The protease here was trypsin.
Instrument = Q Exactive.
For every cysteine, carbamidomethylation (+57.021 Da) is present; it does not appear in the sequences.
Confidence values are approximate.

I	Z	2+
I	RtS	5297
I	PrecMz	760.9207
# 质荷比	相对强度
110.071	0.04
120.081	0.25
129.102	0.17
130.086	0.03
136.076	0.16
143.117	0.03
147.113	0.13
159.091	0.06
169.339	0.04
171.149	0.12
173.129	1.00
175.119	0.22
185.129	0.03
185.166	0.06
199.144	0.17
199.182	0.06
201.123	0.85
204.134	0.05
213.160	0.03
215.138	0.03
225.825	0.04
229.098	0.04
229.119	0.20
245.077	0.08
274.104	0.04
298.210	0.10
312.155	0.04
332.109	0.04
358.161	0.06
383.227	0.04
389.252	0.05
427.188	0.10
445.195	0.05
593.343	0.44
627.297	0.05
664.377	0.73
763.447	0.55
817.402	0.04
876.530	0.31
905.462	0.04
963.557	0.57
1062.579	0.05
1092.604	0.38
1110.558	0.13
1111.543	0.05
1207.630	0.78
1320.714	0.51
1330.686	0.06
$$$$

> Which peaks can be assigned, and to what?
175.119,y1
389.252,y3
593.343,y5
664.377,y6
763.447,y7
876.530,y8
963.557,y9
1092.604,y10
1207.630,y11
1320.714,y12
201.123,b2
627.297,b6-18
173.129,a2
185.166,internal VI-28
213.160,internal VI
215.138,internal TI
229.119,internal ID
245.077,internal DE
332.109,internal DES
358.161,internal IDE
445.195,internal IDES
120.081,imm F

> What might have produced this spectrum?
1) TVIDESLVAGFTIR [near certain, 99%]

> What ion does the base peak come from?
The peak at m/z 173.129 comes from a2, that is, the first 2 residues (TV), charge 1+, minus CO.

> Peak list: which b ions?
b2.

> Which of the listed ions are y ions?
y1, y3, y5, y6, y7, y8, y9, y10, y11 and y12.